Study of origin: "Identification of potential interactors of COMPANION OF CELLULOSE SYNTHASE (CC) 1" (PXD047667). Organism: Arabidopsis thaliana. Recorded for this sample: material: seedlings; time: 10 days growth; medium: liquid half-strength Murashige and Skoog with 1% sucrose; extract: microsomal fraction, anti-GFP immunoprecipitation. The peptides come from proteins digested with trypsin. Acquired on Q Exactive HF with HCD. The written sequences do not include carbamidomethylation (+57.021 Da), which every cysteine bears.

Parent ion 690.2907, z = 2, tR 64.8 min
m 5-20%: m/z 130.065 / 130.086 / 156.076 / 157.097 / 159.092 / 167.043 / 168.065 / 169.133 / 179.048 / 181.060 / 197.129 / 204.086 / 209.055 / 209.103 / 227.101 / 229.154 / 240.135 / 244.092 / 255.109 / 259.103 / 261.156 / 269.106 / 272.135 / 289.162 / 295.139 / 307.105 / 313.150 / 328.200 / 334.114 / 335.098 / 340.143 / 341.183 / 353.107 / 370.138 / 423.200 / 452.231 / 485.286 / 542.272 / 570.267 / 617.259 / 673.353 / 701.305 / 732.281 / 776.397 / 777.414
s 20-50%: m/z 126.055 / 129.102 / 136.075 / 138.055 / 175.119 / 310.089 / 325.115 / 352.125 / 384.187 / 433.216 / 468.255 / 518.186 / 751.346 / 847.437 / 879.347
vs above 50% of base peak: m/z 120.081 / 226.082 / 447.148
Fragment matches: 120.081: Imm-F | 179.048: y1 | 226.082: b2-H2O | 244.092: b2 | 259.103: int NGS | 310.089: y2 | 340.143: int AHM | 370.138: b4-H2O | 423.200: int DVAH | 447.148: y3 | 518.186: y4 | 617.259: y5 | 732.281: y6 | 879.347: y7
Sequence: ENGSLFDVAHMC
ID confidence: 99%
Could also be: -
Matched intensity: 32%
Bond coverage: 8 of 11
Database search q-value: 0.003
Peptide ends: one end was not made by the enzyme